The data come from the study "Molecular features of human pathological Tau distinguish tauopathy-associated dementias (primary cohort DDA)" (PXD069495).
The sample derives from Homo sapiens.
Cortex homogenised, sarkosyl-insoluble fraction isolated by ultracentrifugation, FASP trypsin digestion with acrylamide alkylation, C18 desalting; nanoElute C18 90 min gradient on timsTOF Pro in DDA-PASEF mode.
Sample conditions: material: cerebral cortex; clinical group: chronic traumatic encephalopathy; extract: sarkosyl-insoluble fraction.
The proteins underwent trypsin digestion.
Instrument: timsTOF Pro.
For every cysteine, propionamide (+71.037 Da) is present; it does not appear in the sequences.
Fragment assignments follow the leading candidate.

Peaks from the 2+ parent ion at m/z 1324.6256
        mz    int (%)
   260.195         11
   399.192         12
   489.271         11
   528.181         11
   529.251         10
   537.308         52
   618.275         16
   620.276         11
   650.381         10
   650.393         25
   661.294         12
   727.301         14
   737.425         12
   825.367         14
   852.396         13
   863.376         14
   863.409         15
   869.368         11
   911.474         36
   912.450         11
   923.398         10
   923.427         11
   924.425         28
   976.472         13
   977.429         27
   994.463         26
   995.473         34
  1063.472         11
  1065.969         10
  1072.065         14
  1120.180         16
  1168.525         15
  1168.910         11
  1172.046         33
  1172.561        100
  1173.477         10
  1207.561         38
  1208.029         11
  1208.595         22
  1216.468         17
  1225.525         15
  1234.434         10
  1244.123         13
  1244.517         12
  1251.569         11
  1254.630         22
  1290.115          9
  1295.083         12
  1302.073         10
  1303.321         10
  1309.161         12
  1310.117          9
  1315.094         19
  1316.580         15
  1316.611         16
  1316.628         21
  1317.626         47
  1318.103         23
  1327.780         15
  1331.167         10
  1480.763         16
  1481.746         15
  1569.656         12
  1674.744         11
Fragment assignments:
  260.195 y2
  537.308 y4
  650.393 y5
  661.294 b7
  737.425 y6
  863.409 y15^2
  911.474 y7
  923.427 b9
  977.429 b10-17
  994.463 b10
  1168.525 b11
  1172.046 y21^2
  1207.561 y22^2
  1225.525 b12
  1480.763 y13
Rank 1: AYAPSGNYVACGGLDNICSIYNLK
Confidence in the match: very high, 99%
Modified residues: only the fixed ones | Formula: C116H178N30O37S2 | Theoretical neutral mass: 2647.2411 Da | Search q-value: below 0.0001 | Observed mass: 2647.237 Da | Order not shown by the fragments: A1-Y2, P4-N7, Y8-V9, G13-I17, Y21-N22, L23-K24